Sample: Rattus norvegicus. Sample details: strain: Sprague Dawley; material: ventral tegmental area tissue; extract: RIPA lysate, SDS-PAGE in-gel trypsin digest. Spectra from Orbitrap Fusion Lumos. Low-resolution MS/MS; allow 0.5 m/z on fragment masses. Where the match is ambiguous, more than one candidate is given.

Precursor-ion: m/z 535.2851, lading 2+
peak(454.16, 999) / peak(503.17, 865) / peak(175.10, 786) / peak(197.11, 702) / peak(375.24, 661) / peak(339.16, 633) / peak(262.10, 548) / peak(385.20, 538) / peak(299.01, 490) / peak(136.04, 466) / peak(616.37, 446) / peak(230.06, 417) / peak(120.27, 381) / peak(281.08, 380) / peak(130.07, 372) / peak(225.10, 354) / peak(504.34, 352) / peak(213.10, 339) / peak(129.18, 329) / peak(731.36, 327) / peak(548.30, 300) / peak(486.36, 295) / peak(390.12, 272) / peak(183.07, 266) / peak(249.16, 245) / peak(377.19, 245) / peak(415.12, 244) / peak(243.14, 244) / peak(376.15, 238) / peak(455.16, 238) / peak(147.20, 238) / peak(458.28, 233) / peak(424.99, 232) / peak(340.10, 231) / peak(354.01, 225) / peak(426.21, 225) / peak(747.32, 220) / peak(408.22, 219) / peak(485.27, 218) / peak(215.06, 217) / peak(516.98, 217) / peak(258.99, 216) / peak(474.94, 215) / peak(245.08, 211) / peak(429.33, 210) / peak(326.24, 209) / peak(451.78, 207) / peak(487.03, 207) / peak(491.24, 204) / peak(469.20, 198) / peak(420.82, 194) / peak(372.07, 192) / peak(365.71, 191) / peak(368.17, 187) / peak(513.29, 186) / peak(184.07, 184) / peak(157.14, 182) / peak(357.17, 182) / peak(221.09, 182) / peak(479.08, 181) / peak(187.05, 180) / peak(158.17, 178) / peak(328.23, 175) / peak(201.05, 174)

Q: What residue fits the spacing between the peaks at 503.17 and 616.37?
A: The gap is 113.20, which matches leucine or isoleucine (L/I), residue mass 113.08.

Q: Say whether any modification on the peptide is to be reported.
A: Yes. To be listed: ammonia loss on the N-terminus.

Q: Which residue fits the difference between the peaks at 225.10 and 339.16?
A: It works out to 114.06, which fits asparagine (N) (residue mass 114.04).

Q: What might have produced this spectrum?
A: (-nh3)-QINDIQLSR 99%

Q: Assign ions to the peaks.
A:
175.10: y1
262.10: y2
375.24: y3
503.17: y4
616.37: y5
731.36: y6
225.10: b2
339.16: b3
454.16: b4
157.14: y1-H2O
245.08: y2-NH3
485.27: y4-H2O
197.11: a2
357.17: y3-H2O or y6-H2O^2+
376.15: y3 iso1
455.16: b4 iso1
504.34: y4 iso1